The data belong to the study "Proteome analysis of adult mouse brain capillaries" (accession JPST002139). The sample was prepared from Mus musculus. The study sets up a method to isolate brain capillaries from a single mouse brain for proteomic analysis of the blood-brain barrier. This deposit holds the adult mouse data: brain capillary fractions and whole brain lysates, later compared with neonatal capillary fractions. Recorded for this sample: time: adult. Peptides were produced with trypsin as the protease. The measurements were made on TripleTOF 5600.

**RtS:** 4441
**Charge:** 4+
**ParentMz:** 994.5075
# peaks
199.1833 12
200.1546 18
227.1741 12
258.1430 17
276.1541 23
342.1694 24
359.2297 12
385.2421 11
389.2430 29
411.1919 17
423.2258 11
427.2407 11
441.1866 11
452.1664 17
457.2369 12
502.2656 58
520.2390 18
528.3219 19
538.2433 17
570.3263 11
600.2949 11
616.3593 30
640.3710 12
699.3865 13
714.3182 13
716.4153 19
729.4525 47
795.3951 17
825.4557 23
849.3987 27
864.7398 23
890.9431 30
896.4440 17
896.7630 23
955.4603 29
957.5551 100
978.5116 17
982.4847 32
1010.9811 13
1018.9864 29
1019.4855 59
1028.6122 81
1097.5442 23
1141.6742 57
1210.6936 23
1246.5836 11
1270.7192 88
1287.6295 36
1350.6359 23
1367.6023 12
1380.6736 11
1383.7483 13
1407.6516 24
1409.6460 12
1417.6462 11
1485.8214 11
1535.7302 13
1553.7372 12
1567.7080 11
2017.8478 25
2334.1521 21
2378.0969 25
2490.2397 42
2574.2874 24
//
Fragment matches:
| m/z | ion |
|---|---|
| 199.18 | a2 |
| 227.17 | b2 |
| 258.14 | y2-H2O |
| 276.15 | y2 |
| 389.24 | y3 |
| 616.36 | y5 |
| 729.45 | y6 |
| 890.94 | b15++ |
| 957.56 | y8 |
| 1018.99 | b17++ |
| 1019.49 | b17++ isotope |
| 1028.61 | y9 |
| 1141.67 | y10 |
| 1270.72 | y11 |
| 1287.63 | b22-H2O++ |
| 1350.64 | b11 |
| 2378.10 | b20 |
Proposed sequence: LLDC[+57.0215]PQVQC[+57.0215]VHPYVAQQPDELTLELADILNILEK
ID confidence: highly likely
Mods: carbamidomethylation on C4 and carbamidomethylation on C9; Bond coverage: 13 of 33; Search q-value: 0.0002; Source protein: Ephexin-1 (Ngef, Q8CHT1); Protein positions: 611-644; Precursor neutral mass: 3974.001 Da